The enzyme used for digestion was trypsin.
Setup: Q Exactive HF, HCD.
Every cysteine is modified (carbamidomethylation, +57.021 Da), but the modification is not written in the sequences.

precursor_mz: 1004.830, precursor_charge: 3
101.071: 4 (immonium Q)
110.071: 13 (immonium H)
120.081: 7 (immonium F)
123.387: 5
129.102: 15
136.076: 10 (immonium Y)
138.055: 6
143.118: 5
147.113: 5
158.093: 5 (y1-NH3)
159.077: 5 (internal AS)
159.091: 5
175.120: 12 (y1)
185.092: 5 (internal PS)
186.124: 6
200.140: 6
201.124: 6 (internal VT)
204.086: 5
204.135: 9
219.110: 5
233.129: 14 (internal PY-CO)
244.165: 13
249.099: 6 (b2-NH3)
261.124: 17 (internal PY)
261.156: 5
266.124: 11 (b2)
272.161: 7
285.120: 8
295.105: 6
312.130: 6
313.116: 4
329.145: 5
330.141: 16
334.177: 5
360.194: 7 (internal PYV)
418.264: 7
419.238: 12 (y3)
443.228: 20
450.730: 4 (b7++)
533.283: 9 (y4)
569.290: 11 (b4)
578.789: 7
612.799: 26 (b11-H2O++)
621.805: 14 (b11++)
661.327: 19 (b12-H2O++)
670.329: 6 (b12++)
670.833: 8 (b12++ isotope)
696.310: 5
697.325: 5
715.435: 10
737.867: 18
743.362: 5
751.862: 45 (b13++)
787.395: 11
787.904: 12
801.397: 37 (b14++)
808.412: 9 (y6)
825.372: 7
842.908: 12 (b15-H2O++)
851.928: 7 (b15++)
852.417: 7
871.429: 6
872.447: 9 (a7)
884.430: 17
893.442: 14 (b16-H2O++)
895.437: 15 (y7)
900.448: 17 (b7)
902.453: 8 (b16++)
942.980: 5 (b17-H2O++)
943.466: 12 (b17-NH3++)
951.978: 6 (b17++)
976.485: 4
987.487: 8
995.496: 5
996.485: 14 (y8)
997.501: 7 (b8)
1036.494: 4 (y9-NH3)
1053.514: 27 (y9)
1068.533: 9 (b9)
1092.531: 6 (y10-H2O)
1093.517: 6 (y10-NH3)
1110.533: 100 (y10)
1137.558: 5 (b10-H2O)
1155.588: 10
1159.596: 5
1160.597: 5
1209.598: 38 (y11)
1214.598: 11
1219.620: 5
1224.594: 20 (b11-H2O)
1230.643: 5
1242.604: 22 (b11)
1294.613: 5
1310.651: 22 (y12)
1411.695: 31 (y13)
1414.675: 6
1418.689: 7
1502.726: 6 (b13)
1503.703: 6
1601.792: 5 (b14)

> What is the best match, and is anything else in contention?
HQFRPSFPASSPYVTTVGGTSFQNPFR
Match confidence: 0.99

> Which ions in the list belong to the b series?
b2, b4, b7, b8, b9, b11, b12, b13, b14, b15, b16 and b17.